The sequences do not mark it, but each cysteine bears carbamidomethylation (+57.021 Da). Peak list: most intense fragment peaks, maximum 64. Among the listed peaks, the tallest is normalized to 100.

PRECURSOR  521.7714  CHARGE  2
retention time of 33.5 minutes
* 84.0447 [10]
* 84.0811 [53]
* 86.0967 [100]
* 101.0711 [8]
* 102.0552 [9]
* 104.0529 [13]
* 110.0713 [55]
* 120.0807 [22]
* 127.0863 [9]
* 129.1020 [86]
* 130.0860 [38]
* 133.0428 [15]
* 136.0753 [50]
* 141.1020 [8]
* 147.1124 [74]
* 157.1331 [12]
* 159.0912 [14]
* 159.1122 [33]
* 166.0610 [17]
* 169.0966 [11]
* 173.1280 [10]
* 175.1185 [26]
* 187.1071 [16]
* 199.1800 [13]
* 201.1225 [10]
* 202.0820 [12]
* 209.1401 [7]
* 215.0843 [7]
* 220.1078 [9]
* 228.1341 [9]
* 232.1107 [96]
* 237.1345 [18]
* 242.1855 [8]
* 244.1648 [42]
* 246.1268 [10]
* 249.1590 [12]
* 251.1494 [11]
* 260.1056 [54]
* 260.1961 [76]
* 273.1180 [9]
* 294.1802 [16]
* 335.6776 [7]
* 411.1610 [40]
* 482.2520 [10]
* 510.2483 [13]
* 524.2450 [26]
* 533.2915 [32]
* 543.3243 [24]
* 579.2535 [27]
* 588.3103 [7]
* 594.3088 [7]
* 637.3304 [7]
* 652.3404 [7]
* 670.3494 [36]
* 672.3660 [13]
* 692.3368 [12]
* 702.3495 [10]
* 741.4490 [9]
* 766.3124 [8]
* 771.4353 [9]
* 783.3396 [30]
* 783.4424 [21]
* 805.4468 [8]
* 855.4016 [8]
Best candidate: CVIHGTDLK [0.99]
Mods: only the fixed ones
Elemental formula: C44H75N13O14S
Calculated monoisotopic mass: 1041.5277 Da
Share of listed intensity explained: 57%
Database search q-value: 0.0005
From protein: Sodium/potassium-transporting ATPase subunit alpha-3 (Atp1a3, Q6PIC6)
Residues: 653-661
Taxon: Mus musculus
Measured neutral mass: 1041.528 Da
Order not shown by the fragments: C1-V2, G5-D7
Annotated peaks:
* 84.0447 [10] "n/a"
* 84.0811 [53] "immonium K-NH3"
* 86.0967 [100] "immonium L/I"
* 101.0711 [8] "n/a"
* 102.0552 [9] "n/a"
* 104.0529 [13] "n/a"
* 110.0713 [55] "immonium H"
* 120.0807 [22] "n/a"
* 127.0863 [9] "n/a"
* 129.1020 [86] "y1-H2O"
* 130.0860 [38] "y1-NH3"
* 133.0428 [15] "a1"
* 136.0753 [50] "n/a"
* 141.1020 [8] "n/a"
* 147.1124 [74] "y1"
* 157.1331 [12] "n/a"
* 159.0912 [14] "n/a"
* 159.1122 [33] "n/a"
* 166.0610 [17] "n/a"
* 169.0966 [11] "n/a"
* 173.1280 [10] "n/a"
* 175.1185 [26] "n/a"
* 187.1071 [16] "n/a"
* 199.1800 [13] "n/a"
* 201.1225 [10] "n/a"
* 202.0820 [12] "n/a"
* 209.1401 [7] "n/a"
* 215.0843 [7] "n/a"
* 220.1078 [9] "n/a"
* 228.1341 [9] "n/a"
* 232.1107 [96] "a2"
* 237.1345 [18] "n/a"
* 242.1855 [8] "y2-H2O"
* 244.1648 [42] "n/a"
* 246.1268 [10] "n/a"
* 249.1590 [12] "n/a"
* 251.1494 [11] "internal IH"
* 260.1056 [54] "b2"
* 260.1961 [76] "y2"
* 273.1180 [9] "n/a"
* 294.1802 [16] "n/a"
* 335.6776 [7] "y6++"
* 411.1610 [40] "internal HGTD"
* 482.2520 [10] "a4"
* 510.2483 [13] "b4"
* 524.2450 [26] "n/a"
* 533.2915 [32] "y5"
* 543.3243 [24] "n/a"
* 579.2535 [27] "n/a"
* 588.3103 [7] "n/a"
* 594.3088 [7] "n/a"
* 637.3304 [7] "n/a"
* 652.3404 [7] "y6-H2O"
* 670.3494 [36] "y6"
* 672.3660 [13] "n/a"
* 692.3368 [12] "n/a"
* 702.3495 [10] "n/a"
* 741.4490 [9] "n/a"
* 766.3124 [8] "n/a"
* 771.4353 [9] "n/a"
* 783.3396 [30] "b7"
* 783.4424 [21] "n/a"
* 805.4468 [8] "n/a"
* 855.4016 [8] "n/a"

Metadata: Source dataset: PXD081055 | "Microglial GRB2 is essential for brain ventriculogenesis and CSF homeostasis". In terms of species, the sample is from Mus musculus. Experimental condition: material: whole brain; genotype: wild type (Grb2 fl/fl control). Protein cleavage by trypsin. Mass spectrometer Q Exactive Plus, fragmentation HCD.